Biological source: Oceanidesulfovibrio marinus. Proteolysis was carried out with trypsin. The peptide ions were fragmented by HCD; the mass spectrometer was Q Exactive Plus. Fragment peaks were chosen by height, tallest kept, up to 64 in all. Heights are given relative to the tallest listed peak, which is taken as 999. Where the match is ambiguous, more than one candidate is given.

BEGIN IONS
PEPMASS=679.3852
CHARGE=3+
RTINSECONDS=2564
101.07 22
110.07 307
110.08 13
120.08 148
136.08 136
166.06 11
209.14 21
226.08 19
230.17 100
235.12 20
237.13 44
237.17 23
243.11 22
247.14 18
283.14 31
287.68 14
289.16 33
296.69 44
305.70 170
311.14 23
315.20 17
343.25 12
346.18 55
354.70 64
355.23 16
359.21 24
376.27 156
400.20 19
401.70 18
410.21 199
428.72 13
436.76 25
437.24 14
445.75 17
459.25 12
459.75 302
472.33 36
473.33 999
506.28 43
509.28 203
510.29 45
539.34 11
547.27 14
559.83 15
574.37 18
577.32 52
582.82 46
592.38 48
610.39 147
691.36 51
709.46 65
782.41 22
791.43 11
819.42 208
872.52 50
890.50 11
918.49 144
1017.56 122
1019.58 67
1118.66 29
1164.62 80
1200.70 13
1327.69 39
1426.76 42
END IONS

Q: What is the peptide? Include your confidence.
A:
  (+229.16)-EFANQVVFYVHPK(+229.16) 0.99

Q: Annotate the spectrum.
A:
y2: 473.33
imm H: 110.07
b5: 819.42
y3++: 305.70
y1: 376.27
imm F: 120.08
y3: 610.39
b6: 918.49
imm Y: 136.08
b7: 1017.56
tag ion: 230.17
b8: 1164.62
y6: 1019.58
y4: 709.46
b3: 577.32
b4: 691.36
y5: 872.52
y3-H2O: 592.38
y6++: 510.29
int VH: 237.13
b2: 506.28
b10: 1426.76
b9: 1327.69
int FY-CO: 283.14
y7: 1118.66
y5++: 436.76
b1: 359.21
y2++: 237.17
int FY: 311.14
int NQ: 243.11
b11++: 782.41
imm Q: 101.07
int VH-CO: 209.14
int HP: 235.12
int YVH: 400.20
int VF: 247.14
y4++: 355.23
y7++: 559.83
int FYVH: 547.27
y8-NH3: 1200.70
a5: 791.43
a6: 890.50

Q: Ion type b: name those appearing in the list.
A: b1, b2, b3, b4, b5, b6, b7, b8, b9, b10 and b11.

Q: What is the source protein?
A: Large ribosomal subunit protein uL23 (rplW, A0A6P1ZCS1), residues 21 to 33.

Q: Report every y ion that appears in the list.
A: y1, y2, y3, y4, y5, y6 and y7.

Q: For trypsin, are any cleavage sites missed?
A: No missed sites.